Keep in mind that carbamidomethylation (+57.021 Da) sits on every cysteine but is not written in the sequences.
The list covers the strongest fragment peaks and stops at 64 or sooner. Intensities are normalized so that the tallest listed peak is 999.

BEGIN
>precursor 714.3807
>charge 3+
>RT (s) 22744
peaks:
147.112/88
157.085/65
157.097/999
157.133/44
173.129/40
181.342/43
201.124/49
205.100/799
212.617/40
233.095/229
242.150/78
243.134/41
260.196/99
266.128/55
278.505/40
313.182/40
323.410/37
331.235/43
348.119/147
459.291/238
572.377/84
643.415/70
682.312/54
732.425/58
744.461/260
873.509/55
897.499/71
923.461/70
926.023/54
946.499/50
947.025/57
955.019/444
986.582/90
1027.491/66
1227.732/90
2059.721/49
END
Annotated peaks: [(147.112, "y1"), (260.196, "y2"), (331.235, "y3"), (459.291, "y5"), (572.377, "y6"), (643.415, "y7"), (744.461, "y8"), (873.509, "y9"), (986.582, "y10"), (1227.732, "y12"), (732.425, "y14^2"), (897.499, "y18^2"), (955.019, "y19^2"), (233.095, "b2"), (348.119, "b3"), (1027.491, "b10"), (946.499, "y19-NH3^2"), (205.100, "a2"), (242.150, "internal IQ"), (243.134, "internal LE")]
Putative peptide: TMDTTGAHVIQLETAIGAAIK (confidence 99%)
Modifications: none
Molecular formula: C92H157N25O31S
Share of listed intensity explained: 64%
Bond coverage: 14 of 20
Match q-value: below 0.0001

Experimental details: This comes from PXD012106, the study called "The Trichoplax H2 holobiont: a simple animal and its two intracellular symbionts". Taxonomy: Trichoplax sp. H2. Sample conditions: material: whole animals. Digestion was done with trypsin. The instrument in this experiment was Q Exactive; ions were fragmented by HCD.